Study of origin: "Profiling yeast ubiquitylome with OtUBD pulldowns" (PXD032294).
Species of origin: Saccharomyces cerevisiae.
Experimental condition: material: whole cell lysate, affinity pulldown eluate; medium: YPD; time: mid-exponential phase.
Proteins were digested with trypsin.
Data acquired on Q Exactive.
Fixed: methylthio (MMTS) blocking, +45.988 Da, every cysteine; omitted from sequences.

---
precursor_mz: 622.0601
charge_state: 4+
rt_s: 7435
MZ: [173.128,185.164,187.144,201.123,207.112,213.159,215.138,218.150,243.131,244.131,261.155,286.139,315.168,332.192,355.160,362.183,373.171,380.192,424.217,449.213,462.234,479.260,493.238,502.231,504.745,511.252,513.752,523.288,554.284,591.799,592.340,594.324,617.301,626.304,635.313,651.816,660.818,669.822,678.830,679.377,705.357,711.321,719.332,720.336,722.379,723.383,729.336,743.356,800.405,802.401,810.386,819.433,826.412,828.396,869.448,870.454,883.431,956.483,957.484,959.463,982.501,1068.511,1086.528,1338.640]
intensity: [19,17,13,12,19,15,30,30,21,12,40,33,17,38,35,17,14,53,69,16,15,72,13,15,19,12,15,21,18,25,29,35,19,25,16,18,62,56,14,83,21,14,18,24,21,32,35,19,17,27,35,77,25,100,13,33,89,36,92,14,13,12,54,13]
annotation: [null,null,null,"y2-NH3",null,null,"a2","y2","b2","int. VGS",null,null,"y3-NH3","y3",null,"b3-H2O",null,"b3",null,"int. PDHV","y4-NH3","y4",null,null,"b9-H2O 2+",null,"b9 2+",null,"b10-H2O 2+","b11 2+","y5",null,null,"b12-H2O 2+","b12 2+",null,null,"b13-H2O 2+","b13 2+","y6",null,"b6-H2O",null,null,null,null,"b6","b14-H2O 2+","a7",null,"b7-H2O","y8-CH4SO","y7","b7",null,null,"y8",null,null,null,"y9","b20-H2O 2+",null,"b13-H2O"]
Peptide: ELHPDHVPTVGSSFVGM(ox)SLFNAK
Probability correct: 99%
Matched intensity: 56%
Bonds covered: 16 of 22
Protein match: Squalene epoxidase ERG1 (ERG1, P32476)
Position in protein: 218-240
Observed mass: 2484.211 Da
Residues the ladder does not order: E1-L2, P4-H6, P8-T9, V10-G11, A22-K23